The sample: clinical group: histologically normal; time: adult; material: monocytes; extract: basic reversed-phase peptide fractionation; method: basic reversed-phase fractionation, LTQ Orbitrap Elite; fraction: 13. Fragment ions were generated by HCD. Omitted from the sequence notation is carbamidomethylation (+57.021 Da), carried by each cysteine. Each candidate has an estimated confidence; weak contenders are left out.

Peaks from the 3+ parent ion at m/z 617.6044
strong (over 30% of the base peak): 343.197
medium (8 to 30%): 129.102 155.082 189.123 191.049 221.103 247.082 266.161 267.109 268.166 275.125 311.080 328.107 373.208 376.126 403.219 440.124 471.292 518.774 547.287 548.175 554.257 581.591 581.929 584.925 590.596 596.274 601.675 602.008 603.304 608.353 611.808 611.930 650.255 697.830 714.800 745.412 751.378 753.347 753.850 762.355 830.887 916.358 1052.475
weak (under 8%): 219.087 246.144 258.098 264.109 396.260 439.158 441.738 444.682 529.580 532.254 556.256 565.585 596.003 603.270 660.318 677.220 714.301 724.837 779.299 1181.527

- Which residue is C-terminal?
  Glycine, symbol G.

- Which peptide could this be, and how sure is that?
  (carb)-M(ox)HEGDEGPGHHHKPGLG (99%)

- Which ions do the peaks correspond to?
  internal GP at 155.082; y2 at 189.123; b1 at 191.049; y3 at 246.144; b2-CH4SO at 264.109; internal HK at 266.161; internal HE at 267.109; internal PGL at 268.166; internal HH at 275.125; b2 at 328.107; y4 at 343.197; y7++ at 373.208; internal KPGL at 396.260; internal HHK at 403.219; internal HEGD at 439.158; y8++ at 441.738; y5 at 471.292; y10++ at 518.774; y11++ at 547.287; y16+++ at 554.257; parent-CH4SO+++ at 596.274; y6 at 608.353; y12++ at 611.808; parent-NH3+++ at 611.930; y13-H2O++ at 660.318; y14++ at 697.830; y7 at 745.412; y15-H2O++ at 753.347; y15-H2O++ isotope at 753.850; y15++ at 762.355; y16++ at 830.887